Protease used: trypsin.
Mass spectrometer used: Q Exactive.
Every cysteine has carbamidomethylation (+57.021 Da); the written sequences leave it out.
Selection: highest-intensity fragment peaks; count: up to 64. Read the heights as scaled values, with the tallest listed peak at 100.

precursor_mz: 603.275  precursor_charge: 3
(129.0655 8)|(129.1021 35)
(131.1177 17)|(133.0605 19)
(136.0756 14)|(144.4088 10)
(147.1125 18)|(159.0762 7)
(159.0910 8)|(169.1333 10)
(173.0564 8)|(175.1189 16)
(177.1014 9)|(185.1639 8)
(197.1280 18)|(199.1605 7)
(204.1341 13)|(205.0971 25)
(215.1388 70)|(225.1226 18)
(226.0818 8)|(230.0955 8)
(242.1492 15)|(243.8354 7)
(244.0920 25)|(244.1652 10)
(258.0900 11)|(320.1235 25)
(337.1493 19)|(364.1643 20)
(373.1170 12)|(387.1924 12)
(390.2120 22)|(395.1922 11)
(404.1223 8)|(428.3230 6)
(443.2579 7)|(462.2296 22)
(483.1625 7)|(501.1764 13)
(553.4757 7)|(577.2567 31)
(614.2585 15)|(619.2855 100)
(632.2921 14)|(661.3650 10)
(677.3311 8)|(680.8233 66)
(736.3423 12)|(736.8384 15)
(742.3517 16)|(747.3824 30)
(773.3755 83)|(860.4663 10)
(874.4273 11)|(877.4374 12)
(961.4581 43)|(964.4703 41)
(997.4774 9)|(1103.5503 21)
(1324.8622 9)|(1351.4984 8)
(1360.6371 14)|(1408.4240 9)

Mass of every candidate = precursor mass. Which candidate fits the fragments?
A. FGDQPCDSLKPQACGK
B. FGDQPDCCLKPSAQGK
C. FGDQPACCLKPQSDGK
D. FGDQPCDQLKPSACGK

It is D, FGDQPCDQLKPSACGK.

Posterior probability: 99%
Identified fragments:
619.2855 y6
680.8233 y12 2+
129.1021 y1-H2O
747.3824 y7
320.1235 b3
205.0971 b2
1103.5503 y10
364.1643 y3
147.1125 y1
742.3517 int. PCDQLK
736.8384 y13-NH3 2+ 13C
614.2585 int. PCDQL
1360.6371 y12
632.2921 y11 2+
501.1764 int. DQPC
204.1341 y2
736.3423 y13-NH3 2+
373.1170 int. PCD
860.4663 y8
177.1014 a2
404.1223 int. CDQ
Likely co-fragmented peptide: EISTPVDTADR (2+), giving y1 175.1189, y4 462.2296, y5 577.2567, y7 773.3755, y8 874.4273, y9 961.4581